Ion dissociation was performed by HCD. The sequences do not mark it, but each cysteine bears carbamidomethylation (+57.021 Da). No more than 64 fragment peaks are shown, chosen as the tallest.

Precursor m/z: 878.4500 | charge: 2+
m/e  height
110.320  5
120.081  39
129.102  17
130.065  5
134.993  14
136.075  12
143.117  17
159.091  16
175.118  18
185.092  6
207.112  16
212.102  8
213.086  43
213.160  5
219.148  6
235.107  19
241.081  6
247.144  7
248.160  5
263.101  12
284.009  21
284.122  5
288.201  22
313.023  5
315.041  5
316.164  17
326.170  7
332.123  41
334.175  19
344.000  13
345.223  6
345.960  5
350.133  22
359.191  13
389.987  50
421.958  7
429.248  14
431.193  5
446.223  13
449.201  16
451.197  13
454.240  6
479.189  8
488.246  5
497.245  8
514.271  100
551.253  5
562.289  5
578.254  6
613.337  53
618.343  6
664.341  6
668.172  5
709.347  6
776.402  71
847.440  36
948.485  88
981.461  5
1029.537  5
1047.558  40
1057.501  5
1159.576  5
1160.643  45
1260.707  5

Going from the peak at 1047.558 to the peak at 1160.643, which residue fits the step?
It works out to 113.085, which fits leucine or isoleucine (L/I) (residue mass 113.084).

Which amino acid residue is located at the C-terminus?
Arginine, written R.

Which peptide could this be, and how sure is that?
FDSFVLVTAYVPNAGR
ID confidence: 0.98

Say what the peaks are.
120.08 [immonium F], 136.08 [immonium Y], 175.12 [y1], 212.10 [PN internal], 213.16 [VL internal], 219.15 [FV-CO internal], 235.11 [a2], 247.14 [FV internal], 263.10 [b2], 316.16 [SFV-H2O internal], 332.12 [b3-H2O], 334.18 [SFV internal], 350.13 [b3], 449.20 [DSFV internal], 479.19 [b4-H2O], 497.25 [y5-NH3], 514.27 [y5], 578.25 [b5-H2O], 613.34 [y6], 709.35 [b6], 776.40 [y7], 847.44 [y8], 948.49 [y9], 1029.54 [y10-H2O], 1047.56 [y10], 1160.64 [y11]

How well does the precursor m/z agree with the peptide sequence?
The theoretical value, m/z 878.4569, yields a relative error of -7.8 ppm.

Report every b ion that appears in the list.
b2, b3 and b6.

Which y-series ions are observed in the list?
y1, y5, y6, y7, y8, y9, y10 and y11.

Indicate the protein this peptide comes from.
DNA repair nuclease/redox regulator APEX1 (APEX1, P27695), residues 162 to 177.